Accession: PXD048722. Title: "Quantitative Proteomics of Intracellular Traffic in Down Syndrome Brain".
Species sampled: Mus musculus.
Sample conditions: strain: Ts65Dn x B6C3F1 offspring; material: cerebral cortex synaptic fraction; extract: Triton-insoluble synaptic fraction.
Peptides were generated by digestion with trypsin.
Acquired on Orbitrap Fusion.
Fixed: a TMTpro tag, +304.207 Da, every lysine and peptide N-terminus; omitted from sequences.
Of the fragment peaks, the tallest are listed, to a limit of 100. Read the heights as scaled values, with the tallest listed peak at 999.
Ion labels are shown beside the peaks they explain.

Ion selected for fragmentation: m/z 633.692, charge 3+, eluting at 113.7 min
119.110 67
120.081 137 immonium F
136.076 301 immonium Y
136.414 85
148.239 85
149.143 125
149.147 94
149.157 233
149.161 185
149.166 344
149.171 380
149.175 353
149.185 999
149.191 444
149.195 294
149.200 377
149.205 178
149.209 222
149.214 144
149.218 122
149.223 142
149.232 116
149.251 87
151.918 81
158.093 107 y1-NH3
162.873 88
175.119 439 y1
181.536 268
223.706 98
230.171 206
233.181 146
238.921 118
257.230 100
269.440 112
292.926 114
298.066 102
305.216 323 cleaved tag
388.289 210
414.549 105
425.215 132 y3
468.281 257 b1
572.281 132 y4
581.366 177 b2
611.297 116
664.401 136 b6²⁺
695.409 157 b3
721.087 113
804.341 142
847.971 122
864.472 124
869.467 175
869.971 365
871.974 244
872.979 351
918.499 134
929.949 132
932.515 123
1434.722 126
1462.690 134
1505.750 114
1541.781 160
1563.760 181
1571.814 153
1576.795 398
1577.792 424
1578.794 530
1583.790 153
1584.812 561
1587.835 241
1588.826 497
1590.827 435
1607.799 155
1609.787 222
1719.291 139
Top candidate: YLNEKAFSYR - very likely
Modified residues: only the fixed ones
Theoretical neutral mass: 1898.0547 Da
Bond coverage: 6 of 9
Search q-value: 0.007
Protein match: Clathrin coat assembly protein AP180 (Snap91, Q61548)
Residues: 130-139